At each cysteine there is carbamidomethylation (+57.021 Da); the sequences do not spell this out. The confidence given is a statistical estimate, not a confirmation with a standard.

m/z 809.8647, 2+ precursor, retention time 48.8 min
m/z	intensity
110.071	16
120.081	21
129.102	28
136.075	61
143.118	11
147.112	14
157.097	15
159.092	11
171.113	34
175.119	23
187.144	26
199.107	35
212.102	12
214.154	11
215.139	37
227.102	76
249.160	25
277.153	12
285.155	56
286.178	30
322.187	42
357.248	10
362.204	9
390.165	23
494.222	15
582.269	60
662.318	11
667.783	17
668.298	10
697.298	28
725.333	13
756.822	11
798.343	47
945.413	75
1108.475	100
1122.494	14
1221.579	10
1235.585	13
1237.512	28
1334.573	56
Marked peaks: y1 at 175.119, y2 at 322.187, y4 at 582.269, y5 at 697.298, y6 at 798.343, y7 at 945.413, y8 at 1108.475, y9 at 1237.512, y10 at 1334.573, y10^2 at 667.783, b2 at 171.113, b3 at 285.155, b5-NH3 at 494.222, a2 at 143.118, internal PE-CO at 199.107, internal NP at 212.102, internal PE at 227.102, internal PEY at 390.165, F immonium at 120.081, Y immonium at 136.075
ID: IGNPEYFTDMEFR
ID confidence: firm
Could also be: none close
Molecular formula: C73H103N17O23S | Theoretical neutral mass: 1617.7133 Da | Precursor mass error: +0.9 ppm | Share of listed intensity explained: 72% | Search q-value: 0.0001 | Observed mass: 1617.715 Da | Order not shown by the fragments: I1-G2, M10-E11

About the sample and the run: Proteolytic enzyme: trypsin. MS/MS on Q Exactive, fragmentation by HCD.